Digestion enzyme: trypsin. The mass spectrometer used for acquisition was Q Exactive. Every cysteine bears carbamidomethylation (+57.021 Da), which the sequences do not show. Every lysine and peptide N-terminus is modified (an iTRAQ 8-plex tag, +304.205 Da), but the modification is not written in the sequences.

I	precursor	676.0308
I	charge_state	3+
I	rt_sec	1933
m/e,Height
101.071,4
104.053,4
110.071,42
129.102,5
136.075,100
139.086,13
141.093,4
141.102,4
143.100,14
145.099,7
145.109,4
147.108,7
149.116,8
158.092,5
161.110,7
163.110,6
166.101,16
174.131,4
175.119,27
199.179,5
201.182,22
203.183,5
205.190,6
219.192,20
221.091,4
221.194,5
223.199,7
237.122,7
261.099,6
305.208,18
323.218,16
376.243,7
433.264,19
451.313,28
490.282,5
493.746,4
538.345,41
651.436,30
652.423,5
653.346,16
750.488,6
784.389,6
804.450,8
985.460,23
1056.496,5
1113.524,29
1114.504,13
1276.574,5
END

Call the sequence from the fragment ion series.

Given a precursor m/z of 676.0308 and a charge of 3+, the neutral mass equals 2025.071 Da.

Reading from the C-terminal end, the y series starts at water plus a proton (19.018):
y1 451.313: +432.295 = K(+304.21)
y2 538.345: +87.032 = S
y3 651.436: +113.091 = L/I
y4 750.488: +99.052 = V
Intact peptide (MH+) less the final y ion: 1275.59 = an unread stretch

Reading the b ions from the N-terminus, with a proton (1.007) as the start:
b1 433.264: +432.257 = Q with the terminal +304.21
b2 490.282: +57.018 = G
b3 653.346: +163.064 = Y
b4 784.389: +131.043 = M
b ion 985.460: +201.071 = a gap that could be N + S
b ion 1056.496: +71.036 = A
b ion 1113.524: +57.028 = G
b ion 1276.574: +163.050 = Y

So far the sequence reads QGYM<201.071>AGYVLSK, with masses in place of the unread parts. Mass does not tell L from I, so L stands for either.

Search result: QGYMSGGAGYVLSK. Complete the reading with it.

201.071: SGG, 201.075 by calculation
Calculated mass 2025.081 Da; observed 2025.071 Da.

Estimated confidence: 99%
Annotation: y1 (451.313), y2 (538.345), y3 (651.436), y4 (750.488), b1 (433.264), b2 (490.282), b3 (653.346), b4 (784.389), b7 (985.460), b8 (1056.496), b9 (1113.524), b10 (1276.574), int. GY (221.091), Q immonium (101.071), M immonium (104.053), Y immonium (136.075), tag ion (305.208)